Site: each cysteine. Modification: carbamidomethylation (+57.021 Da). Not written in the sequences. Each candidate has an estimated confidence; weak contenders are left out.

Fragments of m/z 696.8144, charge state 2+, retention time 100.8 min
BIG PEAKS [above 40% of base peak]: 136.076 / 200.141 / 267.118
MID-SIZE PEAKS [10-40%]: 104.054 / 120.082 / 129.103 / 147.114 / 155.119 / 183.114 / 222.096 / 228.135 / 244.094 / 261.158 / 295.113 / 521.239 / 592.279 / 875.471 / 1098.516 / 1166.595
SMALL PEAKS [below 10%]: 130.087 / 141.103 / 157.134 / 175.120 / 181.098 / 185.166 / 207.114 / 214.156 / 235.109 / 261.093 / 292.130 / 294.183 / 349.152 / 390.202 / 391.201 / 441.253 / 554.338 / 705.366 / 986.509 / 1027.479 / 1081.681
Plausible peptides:
* MYADDQDLFFK, 0.99
Elemental formula: C64H89N13O20S
Monoisotopic mass: 1391.6068 Da
Mass error: +5.4 ppm
Share of listed intensity explained: 42%
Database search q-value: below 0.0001
From protein: Cytochrome c peroxidase, mitochondrial (CCP1, Q5AEN1)
Protein positions: 322-332
Protein's organism: Candida albicans
Measured neutral mass: 1391.614 Da
Residues the ladder does not order: M1-Y2, D4-D7
Annotated peaks:
- 147.114: y1
- 294.183: y2
- 441.253: y3
- 554.338: y4
- 1027.479: y8
- 1098.516: y9
- 295.113: b2
- 129.103: y1-H2O
- 130.087: y1-NH3
- 267.118: a2
- 104.054: immonium M
- 120.082: immonium F
- 136.076: immonium Y
Apparently also in the isolation window: NIYQGLIAMENK, 2+, precursor 697.36. Ions: b2 228.135, y2 261.158, y3 390.202, b3 391.201, y4 521.239, y5 592.279, y6 705.366, y8 875.471, y10 1166.595

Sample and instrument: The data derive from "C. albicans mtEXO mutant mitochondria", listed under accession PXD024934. Sample from Candida albicans. Conditions of this sample: material: isolated mitochondria; extract: FASP trypsin digest. The proteins had been digested by trypsin. These are HCD spectra acquired on LTQ Orbitrap Elite.